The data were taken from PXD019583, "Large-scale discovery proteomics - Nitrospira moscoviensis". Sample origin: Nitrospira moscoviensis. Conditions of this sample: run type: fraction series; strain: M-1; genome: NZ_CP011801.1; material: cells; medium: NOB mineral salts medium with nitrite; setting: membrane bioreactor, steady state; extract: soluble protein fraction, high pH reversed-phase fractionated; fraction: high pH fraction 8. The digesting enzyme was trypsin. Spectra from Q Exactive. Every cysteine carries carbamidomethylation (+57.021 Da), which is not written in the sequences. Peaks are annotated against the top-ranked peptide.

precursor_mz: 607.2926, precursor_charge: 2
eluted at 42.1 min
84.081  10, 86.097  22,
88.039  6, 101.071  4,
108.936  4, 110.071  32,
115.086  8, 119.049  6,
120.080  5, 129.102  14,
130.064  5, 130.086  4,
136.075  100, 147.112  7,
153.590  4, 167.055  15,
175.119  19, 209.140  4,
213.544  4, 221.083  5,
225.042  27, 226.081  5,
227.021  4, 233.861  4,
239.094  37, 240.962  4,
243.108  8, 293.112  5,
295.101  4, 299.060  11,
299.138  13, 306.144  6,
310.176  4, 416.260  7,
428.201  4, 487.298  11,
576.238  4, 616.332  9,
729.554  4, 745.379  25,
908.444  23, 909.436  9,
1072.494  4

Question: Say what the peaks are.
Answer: 175.119 -> y1; 416.260 -> y4; 487.298 -> y5; 616.332 -> y6; 745.379 -> y7; 908.444 -> y8; 306.144 -> b3; 115.086 -> a2; 293.112 -> internal-YE; 86.097 -> imm(L/I); 136.075 -> imm(Y)

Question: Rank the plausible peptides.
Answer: {"AAYYEEAGALR": "99%"}

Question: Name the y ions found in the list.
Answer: y1, y4, y5, y6, y7 and y8.